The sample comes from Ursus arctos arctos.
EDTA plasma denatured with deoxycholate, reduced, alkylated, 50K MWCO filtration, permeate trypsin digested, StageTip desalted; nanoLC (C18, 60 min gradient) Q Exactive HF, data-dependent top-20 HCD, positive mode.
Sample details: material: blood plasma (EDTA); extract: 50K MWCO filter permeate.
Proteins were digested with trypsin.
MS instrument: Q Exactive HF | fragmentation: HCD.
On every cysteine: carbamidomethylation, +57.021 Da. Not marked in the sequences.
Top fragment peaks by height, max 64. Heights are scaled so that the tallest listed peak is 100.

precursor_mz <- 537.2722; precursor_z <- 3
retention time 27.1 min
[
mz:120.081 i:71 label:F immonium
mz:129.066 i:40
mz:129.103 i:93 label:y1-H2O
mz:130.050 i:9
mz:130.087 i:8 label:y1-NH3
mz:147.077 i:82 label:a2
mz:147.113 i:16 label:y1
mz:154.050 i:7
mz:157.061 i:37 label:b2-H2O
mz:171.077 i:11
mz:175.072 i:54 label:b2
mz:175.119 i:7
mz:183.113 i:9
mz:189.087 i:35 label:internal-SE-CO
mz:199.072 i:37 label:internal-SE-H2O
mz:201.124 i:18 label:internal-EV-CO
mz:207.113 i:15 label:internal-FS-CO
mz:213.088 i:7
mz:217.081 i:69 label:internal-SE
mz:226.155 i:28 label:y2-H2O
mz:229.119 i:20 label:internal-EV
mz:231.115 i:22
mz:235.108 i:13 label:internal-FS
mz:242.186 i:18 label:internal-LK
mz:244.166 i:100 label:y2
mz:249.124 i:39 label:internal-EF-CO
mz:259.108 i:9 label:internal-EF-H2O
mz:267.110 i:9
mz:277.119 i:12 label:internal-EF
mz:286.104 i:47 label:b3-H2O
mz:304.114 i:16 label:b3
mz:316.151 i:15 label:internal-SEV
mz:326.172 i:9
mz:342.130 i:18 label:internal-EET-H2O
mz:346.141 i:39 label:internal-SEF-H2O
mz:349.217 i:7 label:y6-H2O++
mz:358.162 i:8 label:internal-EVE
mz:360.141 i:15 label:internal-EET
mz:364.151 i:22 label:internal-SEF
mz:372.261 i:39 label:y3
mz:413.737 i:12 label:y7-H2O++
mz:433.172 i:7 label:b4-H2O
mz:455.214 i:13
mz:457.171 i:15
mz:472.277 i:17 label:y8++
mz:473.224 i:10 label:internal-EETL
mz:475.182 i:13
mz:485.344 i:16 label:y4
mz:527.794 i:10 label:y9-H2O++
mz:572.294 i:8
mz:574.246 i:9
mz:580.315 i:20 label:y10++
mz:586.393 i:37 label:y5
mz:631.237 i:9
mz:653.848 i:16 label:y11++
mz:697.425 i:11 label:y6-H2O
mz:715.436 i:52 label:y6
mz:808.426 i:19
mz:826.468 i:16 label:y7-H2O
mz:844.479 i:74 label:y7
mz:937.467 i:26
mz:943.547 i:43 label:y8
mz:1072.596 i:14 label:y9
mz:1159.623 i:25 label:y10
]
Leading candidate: SSEFSEVEETLKPK
Conf.: 0.99
Modifications: none; Formula: C70H112N16O27; Error: +4.0 ppm; Intensity explained: 85%; Backbone bonds with an ion: 12 of 13; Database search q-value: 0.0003; From protein: Complement factor H (CFH, A0A452TER0); Location: 874-887; Measured neutral mass: 1608.795 Da